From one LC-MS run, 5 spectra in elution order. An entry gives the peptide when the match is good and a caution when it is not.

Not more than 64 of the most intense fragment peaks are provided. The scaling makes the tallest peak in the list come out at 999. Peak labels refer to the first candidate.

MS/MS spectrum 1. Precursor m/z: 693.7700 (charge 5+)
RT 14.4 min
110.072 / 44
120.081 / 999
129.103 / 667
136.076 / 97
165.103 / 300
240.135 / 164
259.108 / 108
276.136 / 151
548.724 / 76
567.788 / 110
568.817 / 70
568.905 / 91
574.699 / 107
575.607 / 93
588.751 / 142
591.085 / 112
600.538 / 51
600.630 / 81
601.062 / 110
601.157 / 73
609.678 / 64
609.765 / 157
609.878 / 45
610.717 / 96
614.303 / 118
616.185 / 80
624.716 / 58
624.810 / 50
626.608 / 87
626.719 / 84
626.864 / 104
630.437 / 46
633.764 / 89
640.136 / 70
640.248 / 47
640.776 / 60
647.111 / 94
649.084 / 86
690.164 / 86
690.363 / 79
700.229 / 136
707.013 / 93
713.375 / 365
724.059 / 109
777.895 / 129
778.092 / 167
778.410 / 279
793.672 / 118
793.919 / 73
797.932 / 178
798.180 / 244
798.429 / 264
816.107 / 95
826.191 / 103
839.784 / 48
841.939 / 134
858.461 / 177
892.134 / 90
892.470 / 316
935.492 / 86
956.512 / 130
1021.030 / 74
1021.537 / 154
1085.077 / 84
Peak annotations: imm(F) (120.081) | imm(Y) (136.076) | b2-NH3 (259.108) | b2 (276.136) | parent-NH3^5 (690.164) | parent-NH3^5 M+1 (690.363) | y12++ (713.375) | y13++ (777.895) | y19+++ (778.092) | y14++ (841.939) | y22+++ (858.461) | y23+++ (892.134) | y15++ (892.470) | y8 (956.512) | y17++ (1021.030) | y17++ M+1 (1021.537) | y18++ (1085.077)
Rank 1: FQKEKETGALYKEKTKEPSREGPQKREEL selected as M+1 (prob. 0.90)
Elemental formula: C151H247N43O50
Neutral mass: 3463.814 Da (M+1 peak)

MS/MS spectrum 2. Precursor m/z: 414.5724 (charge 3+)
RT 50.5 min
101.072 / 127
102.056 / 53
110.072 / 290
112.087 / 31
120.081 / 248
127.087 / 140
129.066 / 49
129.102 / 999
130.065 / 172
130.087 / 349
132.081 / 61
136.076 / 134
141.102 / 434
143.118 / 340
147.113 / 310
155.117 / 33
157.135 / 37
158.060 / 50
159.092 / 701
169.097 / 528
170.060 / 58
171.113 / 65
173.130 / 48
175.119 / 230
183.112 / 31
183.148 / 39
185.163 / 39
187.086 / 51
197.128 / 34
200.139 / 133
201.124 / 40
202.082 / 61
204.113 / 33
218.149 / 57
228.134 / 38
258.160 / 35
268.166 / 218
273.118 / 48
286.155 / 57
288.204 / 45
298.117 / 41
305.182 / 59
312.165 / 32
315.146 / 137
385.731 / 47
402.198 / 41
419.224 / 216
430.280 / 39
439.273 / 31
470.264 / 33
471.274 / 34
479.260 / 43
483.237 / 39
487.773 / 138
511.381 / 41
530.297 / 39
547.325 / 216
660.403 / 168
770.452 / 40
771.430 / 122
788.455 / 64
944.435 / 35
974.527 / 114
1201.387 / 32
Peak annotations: imm(Q) (101.072) | y1-H2O (129.102) | y1-NH3 (130.087) | a2 (141.102) | internal AV-CO (143.118) | y1 (147.113) | imm(W) (159.092) | b2 (169.097) | internal AV (171.113) | y2-H2O (200.139) | y2-NH3 (201.124) | internal NS (202.082) | y2 (218.149) | internal VW-CO (258.160) | b3 (268.166) | internal NSA (273.118) | internal VW (286.155) | y3 (305.182) | internal WQ (315.146) | y7-H2O++ (385.731) | y4-NH3 (402.198) | y4 (419.224) | y8-NH3++ (479.260) | y8++ (487.773) | y5-NH3 (530.297) | y5 (547.325) | y6 (660.403) | y7-H2O (770.452) | y7-NH3 (771.430) | y7 (788.455) | y8 (974.527)
Rank 1: PAVWQLKNSAK (prob. 0.99)
Elemental formula: C57H92N16O15
Neutral mass: 1240.695 Da

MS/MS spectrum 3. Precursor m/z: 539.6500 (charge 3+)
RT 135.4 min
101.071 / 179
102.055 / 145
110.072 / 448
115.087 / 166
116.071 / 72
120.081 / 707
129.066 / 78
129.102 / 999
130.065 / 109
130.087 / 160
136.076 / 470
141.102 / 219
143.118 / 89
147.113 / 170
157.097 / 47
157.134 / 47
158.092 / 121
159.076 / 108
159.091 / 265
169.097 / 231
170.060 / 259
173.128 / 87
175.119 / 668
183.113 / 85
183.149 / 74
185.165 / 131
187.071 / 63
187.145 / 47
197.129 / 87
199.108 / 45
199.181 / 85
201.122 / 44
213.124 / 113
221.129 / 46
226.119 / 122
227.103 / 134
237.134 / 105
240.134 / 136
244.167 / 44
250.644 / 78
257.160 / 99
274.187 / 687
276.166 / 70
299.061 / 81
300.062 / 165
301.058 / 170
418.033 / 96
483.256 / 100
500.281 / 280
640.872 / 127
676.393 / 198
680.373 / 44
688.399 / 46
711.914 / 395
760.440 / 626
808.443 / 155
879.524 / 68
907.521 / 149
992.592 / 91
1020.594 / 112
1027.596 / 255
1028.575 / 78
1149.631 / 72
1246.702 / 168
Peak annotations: imm(E) (102.055) | imm(F) (120.081) | y1-NH3 (158.092) | y1 (175.119) | internal PAA (240.134) | y4++ (250.644) | y2-NH3 (257.160) | y2 (274.187) | y4-NH3 (483.256) | y4 (500.281) | y11++ (640.872) | y12++ (676.393) | y13++ (711.914) | y14++ (760.440) | y9 (1027.596)
Rank 1: PPAAPRPAFVIPEVR (prob. 0.99)
Elemental formula: C76H121N21O18
Neutral mass: 1615.928 Da

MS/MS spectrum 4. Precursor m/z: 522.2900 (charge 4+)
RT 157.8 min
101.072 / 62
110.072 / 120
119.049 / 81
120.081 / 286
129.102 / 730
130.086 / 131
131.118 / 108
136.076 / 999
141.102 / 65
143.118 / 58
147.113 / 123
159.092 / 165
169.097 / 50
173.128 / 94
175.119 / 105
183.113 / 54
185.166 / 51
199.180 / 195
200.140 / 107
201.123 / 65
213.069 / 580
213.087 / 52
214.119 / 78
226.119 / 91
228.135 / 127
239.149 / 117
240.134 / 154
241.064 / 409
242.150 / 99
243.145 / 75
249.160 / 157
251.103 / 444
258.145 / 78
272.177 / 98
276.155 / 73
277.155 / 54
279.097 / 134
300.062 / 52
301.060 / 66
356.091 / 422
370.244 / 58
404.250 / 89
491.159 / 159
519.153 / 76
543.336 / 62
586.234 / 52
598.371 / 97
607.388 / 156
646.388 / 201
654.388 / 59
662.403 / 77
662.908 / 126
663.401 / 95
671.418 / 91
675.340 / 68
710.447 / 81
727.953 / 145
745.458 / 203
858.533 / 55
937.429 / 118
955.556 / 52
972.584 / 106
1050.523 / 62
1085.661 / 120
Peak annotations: imm(Q) (101.072) | imm(W) (159.092) | y1 (175.119) | y9++ (543.336) | y10-H2O++ (598.371) | y11-H2O++ (662.403) | y8-NH3 (955.556) | y8 (972.584) | y9 (1085.661)
Rank 1: (+42.01)-AWGRMTQQIVKVNKQTR (prob. 0.45) / YNIPHGPVVGSTRRLYEK (prob. 0.15)
Neutral mass: 2085.131 Da

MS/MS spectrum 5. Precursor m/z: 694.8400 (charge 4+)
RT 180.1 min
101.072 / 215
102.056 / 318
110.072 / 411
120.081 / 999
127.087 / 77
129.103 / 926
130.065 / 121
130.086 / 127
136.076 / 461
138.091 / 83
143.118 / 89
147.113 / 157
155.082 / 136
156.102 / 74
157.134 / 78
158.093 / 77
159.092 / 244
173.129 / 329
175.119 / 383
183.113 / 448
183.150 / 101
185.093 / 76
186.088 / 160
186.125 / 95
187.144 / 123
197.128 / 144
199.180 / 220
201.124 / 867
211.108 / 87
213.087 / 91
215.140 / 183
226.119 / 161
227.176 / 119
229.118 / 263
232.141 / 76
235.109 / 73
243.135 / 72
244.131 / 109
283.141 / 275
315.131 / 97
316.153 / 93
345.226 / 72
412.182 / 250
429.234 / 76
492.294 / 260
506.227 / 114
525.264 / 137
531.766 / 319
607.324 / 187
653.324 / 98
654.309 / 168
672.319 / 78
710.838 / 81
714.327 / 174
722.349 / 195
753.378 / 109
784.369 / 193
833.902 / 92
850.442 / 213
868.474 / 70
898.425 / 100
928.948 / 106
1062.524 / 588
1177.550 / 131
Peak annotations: imm(Q) (101.072) | a1 (102.056) | imm(F) (120.081) | internal PG-CO (127.087) | internal PG (155.082) | y1-NH3 (158.093) | y1 (175.119) | internal DP-CO (185.093) | internal GQ (186.088) | internal VP (197.128) | a2 (201.124) | b2-H2O (211.108) | internal DP (213.087) | internal EI-CO (215.140) | b2 (229.118) | y2 (232.141) | internal EI (243.135) | internal DK (244.131) | internal PGQ (283.141) | internal GQE (315.131) | y3 (345.226) | internal PGQE (412.182) | y4 (492.294) | internal FDKD (506.227) | internal PGQEI (525.264) | y9++ (531.766) | y5 (607.324) | y11++ (653.324) | internal PGQEIE (654.309) | y12++ (710.838) | y6 (722.349) | b7 (753.378) | y13++ (784.369) | y14++ (833.902) | y7 (850.442) | y15++ (898.425) | y9 (1062.524) | y10 (1177.550)
Rank 1: EVPGQEIEVEVFDKDPDKDDFLGR (prob. 0.99)
Elemental formula: C122H186N30O44
Neutral mass: 2775.331 Da

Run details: organism=Homo sapiens. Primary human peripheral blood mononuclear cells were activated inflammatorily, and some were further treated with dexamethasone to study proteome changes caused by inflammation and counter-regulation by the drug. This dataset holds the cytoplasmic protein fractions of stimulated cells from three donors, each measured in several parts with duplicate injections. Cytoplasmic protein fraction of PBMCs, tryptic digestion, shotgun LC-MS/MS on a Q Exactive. Conditions of this sample: material: peripheral blood mononuclear cells; treatment: inflammatory stimulation; extract: cytoplasmic protein fraction; method: Q Exactive, shotgun LC-MS/MS. Which fragmentation method? HCD.